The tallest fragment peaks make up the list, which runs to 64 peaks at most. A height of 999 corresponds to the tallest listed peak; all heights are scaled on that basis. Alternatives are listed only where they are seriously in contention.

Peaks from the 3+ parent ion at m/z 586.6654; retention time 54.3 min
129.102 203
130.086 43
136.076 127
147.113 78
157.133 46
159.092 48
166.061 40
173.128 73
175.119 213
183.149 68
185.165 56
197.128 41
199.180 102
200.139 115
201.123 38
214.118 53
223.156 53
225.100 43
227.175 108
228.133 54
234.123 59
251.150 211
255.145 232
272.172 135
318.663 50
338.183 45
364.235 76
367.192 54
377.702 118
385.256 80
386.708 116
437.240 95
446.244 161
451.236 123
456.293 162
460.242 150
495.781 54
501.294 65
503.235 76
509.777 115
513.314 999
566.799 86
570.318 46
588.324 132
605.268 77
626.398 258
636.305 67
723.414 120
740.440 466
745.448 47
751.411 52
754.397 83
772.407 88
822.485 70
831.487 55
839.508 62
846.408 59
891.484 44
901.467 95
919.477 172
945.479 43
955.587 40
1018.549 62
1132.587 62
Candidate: LHIHSPSFVNLGALPR
Confidence: confident, 99%
Alternatives: n/a
Molecular formula: C81H128N24O20
Mass error: +0.4 ppm
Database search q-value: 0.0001
Measured neutral mass: 1756.974 Da
Fragment assignments: {"175.119": "y1", "200.139": "internal NL-CO", "214.118": "internal VN", "223.156": "a2", "225.100": "internal HS", "228.133": "internal NL", "251.150": "b2", "255.145": "y2-NH3", "272.172": "y2", "338.183": "internal IHS", "364.235": "b3", "377.702": "b7-H2O^2+", "385.256": "y3", "386.708": "b7^2+", "451.236": "b8-H2O^2+", "456.293": "y4", "460.242": "b8^2+", "501.294": "b4", "509.777": "b9^2+", "513.314": "y5", "566.799": "b10^2+", "570.318": "b5-H2O", "588.324": "b5", "626.398": "y6", "723.414": "y7-NH3", "740.440": "y7", "754.397": "b7-H2O", "772.407": "b7", "822.485": "y8-NH3", "839.508": "y8", "891.484": "a8", "901.467": "b8-H2O", "919.477": "b8", "1018.549": "b9", "1132.587": "b10"}

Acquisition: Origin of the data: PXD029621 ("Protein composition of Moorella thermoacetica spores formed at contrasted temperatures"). The sample was prepared from Moorella thermoacetica ATCC 39073. The sample: strain: ATCC 39073; material: spores; treatment: sporulation at 55 °C; medium: meat liver agar; extract: total spore protein extract. Digestion was done with trypsin. Recorded with HCD fragmentation (instrument: Exactive Plus).